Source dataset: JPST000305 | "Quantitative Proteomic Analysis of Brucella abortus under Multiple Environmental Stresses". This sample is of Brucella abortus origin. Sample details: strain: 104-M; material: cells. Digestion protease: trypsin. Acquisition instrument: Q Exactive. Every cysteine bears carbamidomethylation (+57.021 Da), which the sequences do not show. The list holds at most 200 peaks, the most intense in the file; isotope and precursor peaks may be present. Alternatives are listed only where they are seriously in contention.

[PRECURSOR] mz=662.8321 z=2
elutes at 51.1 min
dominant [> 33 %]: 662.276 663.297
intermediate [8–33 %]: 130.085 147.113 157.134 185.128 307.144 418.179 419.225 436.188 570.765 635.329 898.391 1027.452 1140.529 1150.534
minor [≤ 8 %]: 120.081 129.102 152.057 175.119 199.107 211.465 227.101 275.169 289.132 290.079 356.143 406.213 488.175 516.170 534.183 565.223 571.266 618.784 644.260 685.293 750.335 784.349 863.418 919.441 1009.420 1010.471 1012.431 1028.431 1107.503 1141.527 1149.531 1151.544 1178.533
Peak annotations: y_1-18 129.102; y_1-17 130.085; y_1 147.113; a_2 157.134; b_2 185.128; y_3 275.169; y_4 406.213; y_11^2+ 570.765; y_11^2+ 13C 571.266; y_12-17^2+ 618.784; y_7 685.293; y_8 784.349; y_9 898.391; b_9 919.441; y_10-18 1009.420; y_10 1027.452; b_11 1107.503; y_11 1140.529; y_11 13C 1141.527; b_12 1178.533
Peptide matches:
1. ALLENVAGEMGAK + a sodium ion in place of a proton (+21.982 Da) (site open) (0.90)
Protein match: ATP synthase gamma chain (atpG, Q57B87) | Taxon: Brucella abortus